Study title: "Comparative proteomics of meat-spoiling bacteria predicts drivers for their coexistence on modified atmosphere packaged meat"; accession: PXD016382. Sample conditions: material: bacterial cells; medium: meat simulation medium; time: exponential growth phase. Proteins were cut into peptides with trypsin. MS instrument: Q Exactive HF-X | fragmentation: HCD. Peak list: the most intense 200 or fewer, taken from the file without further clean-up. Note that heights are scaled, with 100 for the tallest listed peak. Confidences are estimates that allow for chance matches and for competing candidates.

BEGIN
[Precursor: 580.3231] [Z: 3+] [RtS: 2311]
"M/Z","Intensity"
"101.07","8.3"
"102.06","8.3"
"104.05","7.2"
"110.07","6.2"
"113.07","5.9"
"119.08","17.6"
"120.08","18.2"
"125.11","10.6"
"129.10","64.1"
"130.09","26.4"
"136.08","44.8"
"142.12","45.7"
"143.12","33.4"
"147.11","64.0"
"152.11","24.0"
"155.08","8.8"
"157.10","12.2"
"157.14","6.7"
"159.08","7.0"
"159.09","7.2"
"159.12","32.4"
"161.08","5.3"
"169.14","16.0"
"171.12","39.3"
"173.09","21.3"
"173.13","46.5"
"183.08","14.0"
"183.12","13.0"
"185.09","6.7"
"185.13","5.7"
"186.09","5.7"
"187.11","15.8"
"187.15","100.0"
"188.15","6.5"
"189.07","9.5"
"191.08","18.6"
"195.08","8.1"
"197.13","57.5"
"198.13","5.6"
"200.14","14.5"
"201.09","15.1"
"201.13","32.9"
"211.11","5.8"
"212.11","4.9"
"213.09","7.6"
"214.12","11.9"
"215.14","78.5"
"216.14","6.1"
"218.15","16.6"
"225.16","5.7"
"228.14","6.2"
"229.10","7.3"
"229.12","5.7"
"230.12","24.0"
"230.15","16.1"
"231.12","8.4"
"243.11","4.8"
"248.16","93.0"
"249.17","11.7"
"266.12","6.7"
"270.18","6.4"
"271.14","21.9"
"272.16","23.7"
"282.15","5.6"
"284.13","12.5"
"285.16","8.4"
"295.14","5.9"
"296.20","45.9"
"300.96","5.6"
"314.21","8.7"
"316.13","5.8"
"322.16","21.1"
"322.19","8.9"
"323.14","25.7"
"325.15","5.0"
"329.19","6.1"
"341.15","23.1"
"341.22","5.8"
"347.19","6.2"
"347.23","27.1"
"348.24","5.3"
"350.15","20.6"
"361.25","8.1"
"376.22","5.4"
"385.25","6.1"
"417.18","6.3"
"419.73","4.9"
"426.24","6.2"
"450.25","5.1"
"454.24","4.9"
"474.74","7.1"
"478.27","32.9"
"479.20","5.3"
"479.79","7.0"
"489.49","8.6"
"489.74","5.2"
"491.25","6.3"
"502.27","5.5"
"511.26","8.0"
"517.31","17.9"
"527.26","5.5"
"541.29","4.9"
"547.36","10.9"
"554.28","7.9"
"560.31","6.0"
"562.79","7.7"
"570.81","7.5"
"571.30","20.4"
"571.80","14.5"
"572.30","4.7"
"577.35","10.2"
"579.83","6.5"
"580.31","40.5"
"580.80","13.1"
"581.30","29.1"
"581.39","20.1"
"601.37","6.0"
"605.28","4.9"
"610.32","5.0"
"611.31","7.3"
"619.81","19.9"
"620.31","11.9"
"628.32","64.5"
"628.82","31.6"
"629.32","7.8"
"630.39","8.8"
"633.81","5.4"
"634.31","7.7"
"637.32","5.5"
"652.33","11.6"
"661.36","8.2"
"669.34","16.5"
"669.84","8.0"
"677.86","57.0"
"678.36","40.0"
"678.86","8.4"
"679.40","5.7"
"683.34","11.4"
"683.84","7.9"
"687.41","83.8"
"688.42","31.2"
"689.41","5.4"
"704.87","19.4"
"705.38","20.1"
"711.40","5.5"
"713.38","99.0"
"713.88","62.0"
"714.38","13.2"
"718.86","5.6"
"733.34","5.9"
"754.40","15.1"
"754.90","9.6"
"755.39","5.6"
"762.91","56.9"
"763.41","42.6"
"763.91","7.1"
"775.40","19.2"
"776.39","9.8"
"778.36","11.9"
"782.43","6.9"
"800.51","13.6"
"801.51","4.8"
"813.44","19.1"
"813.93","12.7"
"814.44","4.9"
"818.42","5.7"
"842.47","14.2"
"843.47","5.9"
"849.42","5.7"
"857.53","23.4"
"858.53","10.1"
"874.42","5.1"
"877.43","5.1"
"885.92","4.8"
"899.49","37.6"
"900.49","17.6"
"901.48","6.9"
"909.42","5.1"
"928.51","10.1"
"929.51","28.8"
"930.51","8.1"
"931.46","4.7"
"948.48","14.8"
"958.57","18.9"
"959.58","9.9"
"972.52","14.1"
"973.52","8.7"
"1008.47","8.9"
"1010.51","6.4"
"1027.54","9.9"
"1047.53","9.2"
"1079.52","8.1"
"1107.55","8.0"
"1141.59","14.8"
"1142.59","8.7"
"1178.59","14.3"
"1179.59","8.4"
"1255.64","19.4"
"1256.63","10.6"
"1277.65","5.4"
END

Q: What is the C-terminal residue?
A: Residue: lysine (K).

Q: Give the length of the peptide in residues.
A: It contains 16 residues.

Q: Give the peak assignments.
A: 101.07 imm Q, 104.05 imm M, 110.07 imm H, 129.10 y1-H2O, 130.09 y1-NH3, 143.12 internal VA-CO, 147.11 y1, 171.12 internal VA, 173.13 internal TV-CO, 183.12 internal TV-H2O, 186.09 internal QG, 187.15 a2, 188.15 a2 M+1, 197.13 b2-H2O, 198.13 b2-H2O M+1, 200.14 internal QV-CO, 201.13 internal TV, 214.12 internal VN, 215.14 b2, 216.14 b2 M+1, 228.14 internal QV, 229.10 internal NN, 230.15 y2-H2O, 231.12 internal VM, 243.11 internal NQ, 248.16 y2, 249.17 y2 M+1, 270.18 internal VAV, 272.16 internal TVA, 285.16 internal AVN, 296.20 b3-H2O, 314.21 b3, 347.23 y3, 348.24 y3 M+1, 385.25 b4, 450.25 y8++, 478.27 y4, 562.79 y10-NH3++, 571.30 y10++, 571.80 y10++ M+1, 577.35 y5, 619.81 y11-NH3++, 620.31 y11-NH3++ M+1, 628.32 y11++, 628.82 y11++ M+1, 629.32 y11++ M+2, 669.34 y12-NH3++, 669.84 y12-NH3++ M+1, 677.86 y12++, 678.36 y12++ M+1, 678.86 y12++ M+2, 704.87 y13-NH3++, 713.38 y13++, 713.88 y13++ M+1, 714.38 y13++ M+2, 754.40 y14-NH3++, 754.90 y14-NH3++ M+1, 762.91 y14++, 763.41 y14++ M+1, 763.91 y14++ M+2, 813.44 y15++, 813.93 y15++ M+1, 814.44 y15++ M+2, 842.47 y7, 843.47 y7 M+1, 899.49 y8, 900.49 y8 M+1, 1141.59 y10, 1142.59 y10 M+1, 1255.64 y11

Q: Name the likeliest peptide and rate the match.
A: LTVAVNNQGHQVMVTK
Reliability: secure, 99%

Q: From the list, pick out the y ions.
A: y1, y2, y3, y4, y5, y7, y8, y10, y11, y12, y13, y14 and y15.